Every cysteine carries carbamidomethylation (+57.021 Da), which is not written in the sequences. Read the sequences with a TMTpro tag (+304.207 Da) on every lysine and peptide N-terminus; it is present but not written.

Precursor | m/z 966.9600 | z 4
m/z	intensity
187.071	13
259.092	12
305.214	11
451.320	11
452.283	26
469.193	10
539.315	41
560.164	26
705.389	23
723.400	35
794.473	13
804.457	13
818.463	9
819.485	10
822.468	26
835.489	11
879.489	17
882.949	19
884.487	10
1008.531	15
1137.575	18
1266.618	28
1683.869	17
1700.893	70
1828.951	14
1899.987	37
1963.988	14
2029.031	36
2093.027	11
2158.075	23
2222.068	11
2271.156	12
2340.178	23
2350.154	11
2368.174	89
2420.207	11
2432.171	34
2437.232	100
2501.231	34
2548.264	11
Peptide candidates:
- FSPSVGEEEPS[+79.9663]LEEAQPQQQQQQPM[+15.9949]NIRPR (90%)
Modifications: phosphorylation on S11 and oxidation on M25
Calculated mass: 3863.8110 Da
Precursor error: -0.0 ppm
Share of listed intensity explained: 59%
Backbone bonds with an ion: 12 of 29
Peak identities:
y14-CH4SO	1700.893
b2	539.315
y16-CH4SO	1899.987
y17-CH4SO	2029.031
b4	723.400
y21-H3PO4	2501.231
b9	1266.618
b5	822.468
b1	452.283
y18-CH4SO	2158.075
b4-H2O	705.389
y14++	882.949
b8	1137.575
b6	879.489
b7	1008.531
y16	1963.988
y15-CH4SO	1828.951
a5	794.473
b5-H2O	804.457
y19-CH4SO	2271.156
y18	2222.068
y7-CH4SO	835.489
y17	2093.027
tag ion	305.214

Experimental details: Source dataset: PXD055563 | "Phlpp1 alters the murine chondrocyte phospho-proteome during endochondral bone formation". The sample originates from Mus musculus. Sample details: material: chondrocytes; extract: phosphopeptide enriched (Fe-NTA); fraction: 04. Protease: trypsin. The peptides were measured on Orbitrap Fusion Lumos.